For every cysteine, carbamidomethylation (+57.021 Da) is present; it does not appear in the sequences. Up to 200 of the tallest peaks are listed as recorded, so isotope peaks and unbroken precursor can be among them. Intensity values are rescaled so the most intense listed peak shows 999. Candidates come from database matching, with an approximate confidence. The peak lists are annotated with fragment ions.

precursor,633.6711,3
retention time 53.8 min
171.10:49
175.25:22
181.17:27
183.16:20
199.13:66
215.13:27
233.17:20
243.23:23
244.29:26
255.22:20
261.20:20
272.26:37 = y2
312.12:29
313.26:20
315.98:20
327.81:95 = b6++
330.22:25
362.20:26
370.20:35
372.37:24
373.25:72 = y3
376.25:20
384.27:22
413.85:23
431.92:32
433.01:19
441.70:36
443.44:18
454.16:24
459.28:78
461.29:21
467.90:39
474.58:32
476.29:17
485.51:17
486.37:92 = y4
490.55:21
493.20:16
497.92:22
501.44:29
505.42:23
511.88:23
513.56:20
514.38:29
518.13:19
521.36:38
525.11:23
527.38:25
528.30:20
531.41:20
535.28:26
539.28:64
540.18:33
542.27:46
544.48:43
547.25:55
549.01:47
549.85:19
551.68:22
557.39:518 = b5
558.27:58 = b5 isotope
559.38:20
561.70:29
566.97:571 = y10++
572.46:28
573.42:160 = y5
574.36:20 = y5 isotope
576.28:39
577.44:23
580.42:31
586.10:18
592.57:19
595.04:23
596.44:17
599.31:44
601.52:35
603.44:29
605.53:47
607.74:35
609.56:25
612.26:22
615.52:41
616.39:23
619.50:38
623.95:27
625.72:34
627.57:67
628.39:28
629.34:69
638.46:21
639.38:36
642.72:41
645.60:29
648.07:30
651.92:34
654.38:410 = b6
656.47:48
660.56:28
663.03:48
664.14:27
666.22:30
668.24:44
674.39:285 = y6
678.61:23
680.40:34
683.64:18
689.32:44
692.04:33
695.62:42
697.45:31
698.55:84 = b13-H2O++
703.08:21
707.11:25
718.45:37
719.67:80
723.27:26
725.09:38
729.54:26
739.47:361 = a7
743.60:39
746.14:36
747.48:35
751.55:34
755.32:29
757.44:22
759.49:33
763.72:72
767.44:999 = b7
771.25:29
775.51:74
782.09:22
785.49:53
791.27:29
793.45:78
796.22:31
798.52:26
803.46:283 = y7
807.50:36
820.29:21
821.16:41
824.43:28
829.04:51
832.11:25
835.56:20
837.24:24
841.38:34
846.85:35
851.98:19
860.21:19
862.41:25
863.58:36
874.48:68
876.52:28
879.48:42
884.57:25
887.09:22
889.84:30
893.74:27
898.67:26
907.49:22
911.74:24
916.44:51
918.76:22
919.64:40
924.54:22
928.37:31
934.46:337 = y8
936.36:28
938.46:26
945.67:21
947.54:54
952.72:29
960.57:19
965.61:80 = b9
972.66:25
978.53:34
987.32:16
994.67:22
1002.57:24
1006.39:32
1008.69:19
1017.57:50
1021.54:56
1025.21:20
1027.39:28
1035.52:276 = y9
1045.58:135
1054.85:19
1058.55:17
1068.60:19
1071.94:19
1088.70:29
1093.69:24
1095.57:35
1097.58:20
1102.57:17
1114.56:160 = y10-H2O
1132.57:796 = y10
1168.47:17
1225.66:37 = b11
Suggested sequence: ARLTDPIPTMETSITPR
Estimated confidence: 99%
Mods: none
Chemical formula: C81H139N23O27S
Theoretical neutral mass: 1897.9931 Da
Error: -0.9 ppm
Intensity explained: 50%
Bonds covered: 11 of 16
From protein: AP2-associated protein kinase 1 isoform X1 (AAK1, A0ABM5EP71)
Location: 352-368
Observed mass: 1897.991 Da
Stretches of unproven order: A1-D5, P16-R17

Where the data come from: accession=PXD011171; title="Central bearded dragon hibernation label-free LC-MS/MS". The sample originates from Pogona vitticeps. Proteolytic enzyme: trypsin. MS used: Orbitrap Fusion Lumos. Fragment tolerance: 0.5 m/z.